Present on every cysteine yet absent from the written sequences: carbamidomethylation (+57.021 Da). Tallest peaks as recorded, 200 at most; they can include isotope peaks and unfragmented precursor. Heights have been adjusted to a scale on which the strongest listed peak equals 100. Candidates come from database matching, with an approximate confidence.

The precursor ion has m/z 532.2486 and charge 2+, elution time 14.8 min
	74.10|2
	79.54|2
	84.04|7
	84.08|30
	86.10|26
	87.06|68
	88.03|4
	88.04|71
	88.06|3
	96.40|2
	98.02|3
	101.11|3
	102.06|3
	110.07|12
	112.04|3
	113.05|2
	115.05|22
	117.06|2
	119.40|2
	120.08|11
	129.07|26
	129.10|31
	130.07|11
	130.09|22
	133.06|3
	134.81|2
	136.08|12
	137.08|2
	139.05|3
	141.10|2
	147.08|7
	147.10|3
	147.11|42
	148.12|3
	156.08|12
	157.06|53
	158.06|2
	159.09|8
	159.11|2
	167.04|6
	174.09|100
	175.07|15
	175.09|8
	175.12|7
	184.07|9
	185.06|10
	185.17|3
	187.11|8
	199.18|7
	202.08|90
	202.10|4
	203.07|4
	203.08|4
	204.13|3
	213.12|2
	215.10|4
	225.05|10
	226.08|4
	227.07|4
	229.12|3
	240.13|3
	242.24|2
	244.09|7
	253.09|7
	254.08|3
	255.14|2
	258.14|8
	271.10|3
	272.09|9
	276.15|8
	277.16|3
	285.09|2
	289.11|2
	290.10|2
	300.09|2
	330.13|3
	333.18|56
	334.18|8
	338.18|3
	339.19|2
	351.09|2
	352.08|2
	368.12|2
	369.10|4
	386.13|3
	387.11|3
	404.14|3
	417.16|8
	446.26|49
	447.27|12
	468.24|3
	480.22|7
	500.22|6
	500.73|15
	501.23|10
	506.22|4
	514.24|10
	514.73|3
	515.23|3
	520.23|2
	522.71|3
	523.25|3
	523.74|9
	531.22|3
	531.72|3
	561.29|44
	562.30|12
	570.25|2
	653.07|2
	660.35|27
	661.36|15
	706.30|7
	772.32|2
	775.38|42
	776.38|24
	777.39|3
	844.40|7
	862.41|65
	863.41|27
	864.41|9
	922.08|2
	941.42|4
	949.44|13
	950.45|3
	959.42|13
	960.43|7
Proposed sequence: NSSDVDIGEK (very strong, 99%)
Modified residues: none | Elemental formula: C42H70N12O20 | Precursor error: -0.3 ppm | Intensity explained: 75% | Bond coverage: 9 of 9 | Protein's organism: Homo sapiens | Measured neutral mass: 1062.483 Da
Fragment annotation:
| m/z | ion |
|---|---|
| 84.04 | Imm-E-18 |
| 84.08 | Imm-K-17 |
| 86.10 | Imm-L/I |
| 87.06 | a1 |
| 88.04 | Imm-D |
| 88.06 | a1+i |
| 101.11 | Imm-K |
| 102.06 | Imm-E |
| 129.10 | y1-18 |
| 130.09 | y1-17 |
| 147.08 | int SS-28 |
| 147.11 | y1 |
| 148.12 | y1+i |
| 157.06 | int SS-18 |
| 158.06 | int SS-18+i |
| 174.09 | a2 |
| 175.07 | int SS |
| 175.09 | a2+i |
| 184.07 | b2-18 |
| 185.06 | b2-17 |
| 187.11 | int DV-28 |
| 202.08 | b2 |
| 203.07 | int SD |
| 203.08 | b2+i |
| 215.10 | int DV |
| 229.12 | int DI |
| 258.14 | y2-18 |
| 271.10 | b3-18 |
| 272.09 | b3-17 |
| 276.15 | y2 |
| 277.16 | y2+i |
| 289.11 | b3 |
| 290.10 | int SSD |
| 330.13 | int DVD |
| 333.18 | y3 |
| 334.18 | y3+i |
| 386.13 | b4-18 |
| 387.11 | b4-17 |
| 404.14 | b4 |
| 417.16 | int SDVD |
| 446.26 | y4 |
| 447.27 | y4+i |
| 523.25 | precursor-18^2 |
| 523.74 | precursor-17^2 |
| 561.29 | y5 |
| 562.30 | y5+i |
| 660.35 | y6 |
| 661.36 | y6+i |
| 775.38 | y7 |
| 776.38 | y7+i |
| 777.39 | y7+2i |
| 844.40 | y8-18 |
| 862.41 | y8 |
| 863.41 | y8+i |
| 949.44 | y9 |
| 950.45 | y9+i |

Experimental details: The biological source of the sample is Homo sapiens. Experimental condition: strain: K562; treatment: none (nuclear proteome); extract: nuclear extract, FASP digest; method: label-free, SAX fractionation; fraction: SAX pH 5. Protease for the digest: trypsin. Ion dissociation was performed by HCD.